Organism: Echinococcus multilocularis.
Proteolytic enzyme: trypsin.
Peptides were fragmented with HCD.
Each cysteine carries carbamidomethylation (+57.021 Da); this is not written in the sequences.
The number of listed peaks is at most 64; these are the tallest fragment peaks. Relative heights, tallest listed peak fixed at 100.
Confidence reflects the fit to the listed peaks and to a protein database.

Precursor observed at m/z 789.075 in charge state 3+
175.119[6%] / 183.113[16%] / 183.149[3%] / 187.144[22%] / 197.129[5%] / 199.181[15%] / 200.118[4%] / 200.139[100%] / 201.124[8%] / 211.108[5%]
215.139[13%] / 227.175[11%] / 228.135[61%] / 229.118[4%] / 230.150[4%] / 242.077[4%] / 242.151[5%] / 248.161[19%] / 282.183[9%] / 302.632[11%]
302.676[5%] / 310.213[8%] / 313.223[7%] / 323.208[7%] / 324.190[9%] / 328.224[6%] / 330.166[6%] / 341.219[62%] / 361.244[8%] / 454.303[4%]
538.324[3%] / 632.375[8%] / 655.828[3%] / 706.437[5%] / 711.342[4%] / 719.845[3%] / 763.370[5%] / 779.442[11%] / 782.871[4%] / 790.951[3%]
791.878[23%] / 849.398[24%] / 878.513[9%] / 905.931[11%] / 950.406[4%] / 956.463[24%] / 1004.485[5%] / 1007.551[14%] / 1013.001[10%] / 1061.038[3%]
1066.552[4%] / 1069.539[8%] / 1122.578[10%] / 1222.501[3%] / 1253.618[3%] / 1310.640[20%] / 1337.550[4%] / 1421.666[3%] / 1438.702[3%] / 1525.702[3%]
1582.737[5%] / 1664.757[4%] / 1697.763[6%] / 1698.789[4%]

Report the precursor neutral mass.
Applying (m/z − 1.00728) × 3 yields 2364.203 Da.

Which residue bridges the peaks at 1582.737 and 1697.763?
The spacing comes out at 115.026. That corresponds to aspartate (D), residue mass 115.027.

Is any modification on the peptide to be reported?
The answer is no.

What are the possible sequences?
NLLLTLDGSQGMDEVFRDITK (confident)

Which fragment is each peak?
int LT-CO = 187.144; int LT-H2O = 197.129; int LL-CO = 199.181; a(2) = 200.139; int LD-CO = 201.124; b(2)-NH3 = 211.108; int LT = 215.139; int LL = 227.175; b(2) = 228.135; int LD = 229.118; y(2)-H2O = 230.150; y(2) = 248.161; int LLT-H2O = 310.213; a(3) = 313.223; b(3)-H2O = 323.208; b(3)-NH3 = 324.190; int LLT = 328.224; int TLD = 330.166; b(3) = 341.219; y(3) = 361.244; b(4) = 454.303; b(5)-NH3 = 538.324; y(5) = 632.375; y(11)²⁺ = 655.828; y(12)-NH3²⁺ = 711.342; y(12)²⁺ = 719.845; y(13)²⁺ = 763.370; y(6) = 779.442; y(14)-H2O²⁺ = 782.871; y(14)²⁺ = 791.878; y(15)²⁺ = 849.398; y(7) = 878.513; y(16)²⁺ = 905.931; y(17)²⁺ = 956.463; y(18)-NH3²⁺ = 1004.485; y(8) = 1007.551; y(18)²⁺ = 1013.001; y(19)-NH3²⁺ = 1061.038; y(19)²⁺ = 1069.539; y(9) = 1122.578; y(10) = 1253.618; y(11) = 1310.640; y(12)-NH3 = 1421.666; y(12) = 1438.702; y(14) = 1582.737; y(15) = 1697.763